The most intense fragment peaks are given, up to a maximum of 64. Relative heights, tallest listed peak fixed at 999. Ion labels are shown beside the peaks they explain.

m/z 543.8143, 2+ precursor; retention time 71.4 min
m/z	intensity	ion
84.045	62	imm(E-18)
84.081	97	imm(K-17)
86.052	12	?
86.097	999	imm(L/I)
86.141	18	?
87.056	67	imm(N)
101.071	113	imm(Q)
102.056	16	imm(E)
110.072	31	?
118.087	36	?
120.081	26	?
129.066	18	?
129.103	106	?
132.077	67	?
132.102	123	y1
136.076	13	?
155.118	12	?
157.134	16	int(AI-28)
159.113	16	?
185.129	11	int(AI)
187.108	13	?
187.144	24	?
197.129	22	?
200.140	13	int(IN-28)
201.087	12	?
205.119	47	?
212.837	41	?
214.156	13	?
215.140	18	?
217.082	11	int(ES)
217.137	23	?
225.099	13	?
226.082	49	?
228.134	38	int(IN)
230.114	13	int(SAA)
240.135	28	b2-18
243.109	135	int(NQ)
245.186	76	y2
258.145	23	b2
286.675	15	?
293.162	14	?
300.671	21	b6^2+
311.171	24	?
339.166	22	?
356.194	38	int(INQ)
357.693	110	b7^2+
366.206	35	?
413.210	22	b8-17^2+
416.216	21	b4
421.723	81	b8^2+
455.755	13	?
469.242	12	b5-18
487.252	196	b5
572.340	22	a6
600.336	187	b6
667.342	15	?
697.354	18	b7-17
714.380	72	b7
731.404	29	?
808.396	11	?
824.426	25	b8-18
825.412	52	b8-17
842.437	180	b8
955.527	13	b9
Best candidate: KESAAINQIL 99%
Modified residues: none | Calculated mass: 1085.6081 Da | Error: +5.5 ppm | Matched intensity: 78% | Cleavages seen: 7 of 9 | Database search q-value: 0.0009 | Precursor neutral mass: 1085.614 Da

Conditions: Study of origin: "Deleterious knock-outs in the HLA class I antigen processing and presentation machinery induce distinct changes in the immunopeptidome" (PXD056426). Sample organism: Homo sapiens. Digestion enzyme: none used. Fragmentation by HCD; spectra measured on Q Exactive HF.